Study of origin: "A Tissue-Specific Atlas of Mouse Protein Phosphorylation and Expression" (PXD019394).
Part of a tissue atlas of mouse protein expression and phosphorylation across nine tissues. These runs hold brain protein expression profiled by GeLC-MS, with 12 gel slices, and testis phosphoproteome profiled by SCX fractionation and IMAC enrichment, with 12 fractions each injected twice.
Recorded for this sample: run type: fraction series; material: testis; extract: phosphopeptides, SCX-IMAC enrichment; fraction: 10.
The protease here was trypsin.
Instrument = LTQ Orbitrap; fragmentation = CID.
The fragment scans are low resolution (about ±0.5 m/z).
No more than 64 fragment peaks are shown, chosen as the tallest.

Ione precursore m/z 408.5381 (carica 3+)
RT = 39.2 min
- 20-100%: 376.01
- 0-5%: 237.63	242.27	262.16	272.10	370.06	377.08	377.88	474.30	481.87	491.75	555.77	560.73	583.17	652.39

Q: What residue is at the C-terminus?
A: Arginine, symbol R.

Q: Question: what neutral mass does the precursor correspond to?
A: Neutral mass: 1222.592 Da; formula: (m/z − 1.00728) × 3.

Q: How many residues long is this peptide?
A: 10 residues.

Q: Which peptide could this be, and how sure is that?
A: {"LKIDLS(ph)PDSR": "99%"}

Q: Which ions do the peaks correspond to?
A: [(237.63, "y4++"), (262.16, "y2"), (272.10, "y5-H3PO4++"), (376.01, "precursor-H3PO4+++"), (481.87, "b8++"), (491.75, "y8++"), (583.17, "b5"), (652.39, "b6-H3PO4")]

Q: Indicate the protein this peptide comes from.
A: Taf7l2 (Taf7l2, Q3V063), residues 43 to 52.

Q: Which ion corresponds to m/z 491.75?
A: The peak at m/z 491.75 comes from y8++, that is, the last 8 residues (IDLSPDSR), charge 2+.